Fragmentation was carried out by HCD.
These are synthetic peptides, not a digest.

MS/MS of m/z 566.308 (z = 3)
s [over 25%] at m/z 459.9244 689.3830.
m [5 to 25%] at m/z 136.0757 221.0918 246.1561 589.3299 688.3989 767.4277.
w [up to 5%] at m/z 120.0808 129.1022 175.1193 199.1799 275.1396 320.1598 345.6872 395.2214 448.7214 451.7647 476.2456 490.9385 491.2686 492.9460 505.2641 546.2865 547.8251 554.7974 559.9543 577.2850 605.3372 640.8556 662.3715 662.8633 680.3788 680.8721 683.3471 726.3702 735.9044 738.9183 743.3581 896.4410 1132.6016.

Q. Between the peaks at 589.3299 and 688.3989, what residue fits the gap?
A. Spacing 99.0690 -> valine (V), residue mass 99.0684.

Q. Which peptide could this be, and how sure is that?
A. YGVPADRHLVLTEAR
Estimated probability: 0.99
Lower-ranked matches: none close

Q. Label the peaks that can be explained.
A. {"imm(Y)": 136.0757, "y1": 175.1193, "b2": 221.0918, "y2": 246.1561, "b3": 320.1598, "b8 2+": 448.7214, "y12 3+": 459.9244, "y4": 476.2456, "y13 3+": 492.9460, "b9 2+": 505.2641, "b10-NH3 2+": 546.2865, "y9 2+": 547.8251, "b10 2+": 554.7974, "int PADRH": 577.2850, "y5": 589.3299, "y10 2+": 605.3372, "y11 2+": 640.8556, "y12-H2O 2+": 680.3788, "y12-NH3 2+": 680.8721, "y6": 688.3989, "y12 2+": 689.3830, "y13 2+": 738.9183, "y14 2+": 767.4277, "b8": 896.4410}